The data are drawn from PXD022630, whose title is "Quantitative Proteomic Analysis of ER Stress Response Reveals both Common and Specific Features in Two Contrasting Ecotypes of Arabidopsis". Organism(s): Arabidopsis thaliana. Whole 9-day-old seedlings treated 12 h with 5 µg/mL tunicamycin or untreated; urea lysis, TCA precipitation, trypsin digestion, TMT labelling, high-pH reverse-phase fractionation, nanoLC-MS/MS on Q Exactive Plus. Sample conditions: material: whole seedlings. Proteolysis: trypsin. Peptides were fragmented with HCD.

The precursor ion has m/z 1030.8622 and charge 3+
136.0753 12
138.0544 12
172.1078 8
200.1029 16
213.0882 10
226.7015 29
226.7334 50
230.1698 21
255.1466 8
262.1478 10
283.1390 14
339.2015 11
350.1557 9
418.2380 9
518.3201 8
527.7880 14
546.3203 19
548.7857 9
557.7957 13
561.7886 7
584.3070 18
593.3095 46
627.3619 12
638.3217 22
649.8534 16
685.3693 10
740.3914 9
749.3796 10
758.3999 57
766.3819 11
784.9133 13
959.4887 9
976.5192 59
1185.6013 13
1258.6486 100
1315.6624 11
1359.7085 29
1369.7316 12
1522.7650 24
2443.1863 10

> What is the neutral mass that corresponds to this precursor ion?
The calculation (m/z − 1.00728) × 3 returns 3089.565 Da.

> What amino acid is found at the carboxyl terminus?
The residue is arginine (R).

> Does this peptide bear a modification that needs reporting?
Yes - a TMT 6/10/11-plex tag on K3.

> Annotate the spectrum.
136.08 = Y immonium, 172.11 = y3-H2O++, 200.10 = int AQ, 213.09 = int PD, 230.17 = cleaved tag, 262.15 = y2, 283.14 = int PGQ, 339.20 = int QPI, 418.24 = y4, 518.32 = a3, 546.32 = b3, 548.79 = b9-H2O++, 557.80 = b9++, 584.31 = b10-H2O++, 593.31 = b10++, 627.36 = int GK(+229.16)PD, 638.32 = y6, 649.85 = b11++, 685.37 = b12++, 740.39 = b5-H2O, 758.40 = b5, 766.38 = y7, 784.91 = b14++, 959.49 = y9-NH3, 976.52 = y9, 1185.60 = b10, 1258.65 = y12, 1359.71 = y13, 1369.73 = b12, 1522.77 = y14

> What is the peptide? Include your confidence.
MGK(+229.16)PDPSTAALAQAYTPGQPIQGYGVSR
Confidence: confident, 99%

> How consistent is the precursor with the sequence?
The calculated value is m/z 1030.8675, and the resulting error is -5.2 ppm.

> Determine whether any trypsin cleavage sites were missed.
None were missed.

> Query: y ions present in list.
y2, y4, y6, y7, y9, y12, y13 and y14.

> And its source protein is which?
NADPH-dependent oxidoreductase 2-alkenal reductase (AER, Q39172), residues 58 to 85; number of other genes with the same peptide: 1.